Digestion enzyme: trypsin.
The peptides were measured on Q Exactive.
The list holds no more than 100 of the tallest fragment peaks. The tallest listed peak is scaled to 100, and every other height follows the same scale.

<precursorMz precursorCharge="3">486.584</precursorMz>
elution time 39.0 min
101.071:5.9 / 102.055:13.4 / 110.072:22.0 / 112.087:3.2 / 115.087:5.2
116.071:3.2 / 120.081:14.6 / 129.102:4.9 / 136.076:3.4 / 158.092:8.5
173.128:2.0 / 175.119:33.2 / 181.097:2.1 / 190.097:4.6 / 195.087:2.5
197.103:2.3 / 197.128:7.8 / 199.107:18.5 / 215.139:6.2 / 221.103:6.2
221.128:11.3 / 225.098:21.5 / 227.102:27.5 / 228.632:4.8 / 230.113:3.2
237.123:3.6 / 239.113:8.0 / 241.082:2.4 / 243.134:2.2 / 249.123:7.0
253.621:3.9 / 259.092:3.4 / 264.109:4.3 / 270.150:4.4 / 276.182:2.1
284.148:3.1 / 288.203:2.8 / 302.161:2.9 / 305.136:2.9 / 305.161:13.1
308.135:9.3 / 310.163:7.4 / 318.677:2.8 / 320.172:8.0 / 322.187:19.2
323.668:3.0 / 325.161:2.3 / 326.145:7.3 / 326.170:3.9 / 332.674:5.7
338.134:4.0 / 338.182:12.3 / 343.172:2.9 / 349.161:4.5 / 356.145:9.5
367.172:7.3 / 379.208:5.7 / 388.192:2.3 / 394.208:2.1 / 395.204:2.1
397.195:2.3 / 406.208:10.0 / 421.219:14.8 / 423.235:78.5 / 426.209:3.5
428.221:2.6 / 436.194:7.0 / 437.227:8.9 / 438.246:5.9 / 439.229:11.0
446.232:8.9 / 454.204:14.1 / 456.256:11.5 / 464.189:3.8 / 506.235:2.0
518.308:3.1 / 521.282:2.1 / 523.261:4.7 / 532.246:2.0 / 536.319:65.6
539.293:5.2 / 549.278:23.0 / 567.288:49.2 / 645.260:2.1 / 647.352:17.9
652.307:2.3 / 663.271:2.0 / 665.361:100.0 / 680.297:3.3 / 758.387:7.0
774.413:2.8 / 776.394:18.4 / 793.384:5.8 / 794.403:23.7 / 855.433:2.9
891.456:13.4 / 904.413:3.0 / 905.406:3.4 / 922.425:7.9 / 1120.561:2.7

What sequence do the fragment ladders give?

Precursor neutral mass is 1456.730 Da (m/z 486.584, charge state 3+).

y series, C-terminal residue first, counted from water plus a proton (19.018):
y1 175.119: +156.101 = R
y2 322.187: +147.068 = F
y3 423.235: +101.048 = T
y4 536.319: +113.084 = L/I
y5 665.361: +129.042 = E
y6 794.403: +129.042 = E
y7 891.456: +97.053 = P
y9 1120.561: +229.105 = a gap that may be Q + T (this step gives no order)
From the final y ion to the whole peptide (MH+): 337.18 = a stretch of undetermined residues

The b series goes from the N-terminus, and its starting value is a proton (1.007):
b? 338.182: +337.175 = a stretch of undetermined residues
b? 439.229: +101.047 = T
b? 567.288: +128.059 = Q
b? 793.384: +226.096 = a gap that may be E + P (this step gives no order)
b? 922.425: +129.041 = E

Reading, N- to C-terminus: <337.175>TQPEELTFR (unresolved stretches are given as masses). Leu and Ile weigh the same, so both are written L.

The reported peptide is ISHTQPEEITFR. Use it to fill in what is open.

337.175: ISH, 337.175 by calculation
The peptide's calculated mass is 1456.731 Da.

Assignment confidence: confident
What each peak is:
665.361 y5+
423.235 y3+
536.319 y4+
567.288 b5+
175.119 y1+
227.102 PE internal
794.403 y6+
549.278 b5-H2O+
110.072 imm. H
225.098 SH internal
322.187 y2+
199.107 PE-CO internal
776.394 y6-H2O+
647.352 y5-H2O+
421.219 b4-H2O+
120.081 imm. F
454.204 SHTQ internal
891.456 y7+
102.055 imm. E
305.161 y2-NH3+
338.182 b3+
221.128 TF-CO internal
439.229 b4+
406.208 y3-NH3+
356.145 PEE internal
308.135 SHT-H2O internal
437.227 y7-H2O++
446.232 y7++
158.092 y1-NH3+
239.113 HT internal
320.172 b3-H2O+
922.425 b8+
197.128 IT-H2O internal
367.172 HTQ internal
326.145 SHT internal
249.123 TF internal
215.139 IT internal
221.103 HT-H2O internal
101.071 imm. Q
793.384 b7+
332.674 b6++
539.293 a5+
349.161 HTQ-H2O internal
338.134 PEE-H2O internal
905.406 b8-NH3+
259.092 EE internal
230.113 TQ internal
112.087 imm. R-NH3
518.308 y4-H2O+
284.148 b5++
904.413 b8-H2O+
323.668 b6-H2O++
1120.561 y9+
241.082 EE-H2O internal
197.103 SH-CO internal
397.195 b7++
388.192 b7-H2O++
243.134 EI internal
173.128 a2+